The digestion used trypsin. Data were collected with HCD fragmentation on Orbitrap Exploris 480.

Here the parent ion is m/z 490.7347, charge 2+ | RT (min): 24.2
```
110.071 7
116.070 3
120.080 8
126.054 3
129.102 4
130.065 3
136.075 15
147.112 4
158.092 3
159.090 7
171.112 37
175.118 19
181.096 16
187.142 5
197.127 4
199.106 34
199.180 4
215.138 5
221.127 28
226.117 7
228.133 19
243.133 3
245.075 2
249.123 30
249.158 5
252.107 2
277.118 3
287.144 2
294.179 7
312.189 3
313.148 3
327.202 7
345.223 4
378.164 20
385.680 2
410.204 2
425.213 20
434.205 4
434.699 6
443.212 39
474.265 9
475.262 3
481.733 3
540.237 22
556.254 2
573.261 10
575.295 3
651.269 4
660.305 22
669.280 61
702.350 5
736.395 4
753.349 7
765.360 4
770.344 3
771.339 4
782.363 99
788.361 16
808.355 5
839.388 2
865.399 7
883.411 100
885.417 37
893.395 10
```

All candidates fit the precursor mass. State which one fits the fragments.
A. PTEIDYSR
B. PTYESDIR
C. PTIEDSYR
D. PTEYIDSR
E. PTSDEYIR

Option: C; peptide: PTIEDSYR. Match counts for b and y ions: 7 for A, 4 for B, 9 for C, 4 for D and 4 for E.

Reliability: confident, 99%
Matched peaks: 175.118 -> y1; 425.213 -> y3; 540.237 -> y4; 669.280 -> y5; 782.363 -> y6; 883.411 -> y7; 199.106 -> b2; 312.189 -> b3; 556.254 -> b5; 158.092 -> y1-NH3; 651.269 -> y5-H2O; 865.399 -> y7-H2O; 181.096 -> b2-H2O; 294.179 -> b3-H2O; 171.112 -> a2; 481.733 -> precursor-H2O++; 187.142 -> TI-CO internal; 197.127 -> TI-H2O internal; 215.138 -> TI internal; 243.133 -> IE internal; 245.075 -> ED internal; 136.075 -> imm Y